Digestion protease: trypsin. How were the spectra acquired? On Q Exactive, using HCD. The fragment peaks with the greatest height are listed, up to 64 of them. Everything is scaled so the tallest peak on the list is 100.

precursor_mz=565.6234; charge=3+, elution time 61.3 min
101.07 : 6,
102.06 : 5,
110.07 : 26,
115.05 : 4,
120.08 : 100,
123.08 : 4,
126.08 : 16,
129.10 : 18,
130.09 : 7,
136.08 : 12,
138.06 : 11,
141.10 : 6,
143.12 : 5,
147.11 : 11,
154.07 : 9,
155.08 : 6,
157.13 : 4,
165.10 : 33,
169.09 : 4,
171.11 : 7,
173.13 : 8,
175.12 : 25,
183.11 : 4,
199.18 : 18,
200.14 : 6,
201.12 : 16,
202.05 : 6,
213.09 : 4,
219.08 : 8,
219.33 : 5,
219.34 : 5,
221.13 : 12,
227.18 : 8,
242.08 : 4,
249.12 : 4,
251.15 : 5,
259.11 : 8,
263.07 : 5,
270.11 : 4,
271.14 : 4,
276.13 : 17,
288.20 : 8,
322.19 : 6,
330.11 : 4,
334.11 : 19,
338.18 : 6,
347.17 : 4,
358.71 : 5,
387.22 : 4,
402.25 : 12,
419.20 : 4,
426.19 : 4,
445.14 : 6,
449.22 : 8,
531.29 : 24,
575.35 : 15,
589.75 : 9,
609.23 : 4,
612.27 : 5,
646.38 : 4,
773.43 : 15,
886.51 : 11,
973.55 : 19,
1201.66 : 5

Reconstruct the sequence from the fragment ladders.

In neutral form, the 3+ precursor at m/z 565.6234 has a mass of 1693.848 Da.

From a start of water plus a proton (19.018), the y ions read from the C-terminal end:
y1 175.12: +156.10 = R
y2 288.20: +113.08 = L/I
y3 402.25: +114.05 = N
y4 531.29: +129.04 = E
y? 773.43: +242.14 = a gap consistent with E + L/I, or K + N
y? 886.51: +113.08 = L/I
y? 973.55: +87.04 = S
y? 1201.66: +228.11 = a gap consistent with D + L/I, or E + V, or M + P
Mass difference, last y ion to MH+: 493.20 = a stretch that the mass alone does not identify

b ladder (N-terminus first), start = proton (1.007):
b2 276.13: +275.12 = a gap consistent with F + Q, or K + M(+15.99)
b3 347.17: +71.04 = A
b5 609.23: +262.06 = a gap consistent with D + M(+15.99)

Between the cleavages of b 347.17 and y 1201.66, by the precursor mass: 147.03 = M(+15.99)
Between the cleavages of b 609.23 and y 1201.66, by the precursor mass: 115.03 = D
Between the cleavages of b 609.23 and y 973.55, by the precursor mass: 113.08 = L/I

Partial sequence: [275.12]AM(+15.99)DLSL[242.14]ENLR. Mass does not tell L from I, so L stands for either.

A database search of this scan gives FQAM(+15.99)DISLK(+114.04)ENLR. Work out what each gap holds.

Gap 275.12 -> FQ (275.127)
Gap 242.14 -> K(+114.04) (242.138)
Peptide mass: 1693.846 Da (calculated).

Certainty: 0.99
Peak labels:
| m/z | ion |
|---|---|
| 101.07 | immonium Q |
| 102.06 | immonium E |
| 120.08 | immonium F |
| 175.12 | y1 |
| 259.11 | b2-NH3 |
| 276.13 | b2 |
| 288.20 | y2 |
| 334.11 | int(AM(+15.99)D) |
| 347.17 | b3 |
| 387.22 | y5++ |
| 402.25 | y3 |
| 531.29 | y4 |
| 609.23 | b5 |
| 773.43 | y5 |
| 886.51 | y6 |
| 973.55 | y7 |
| 1201.66 | y9 |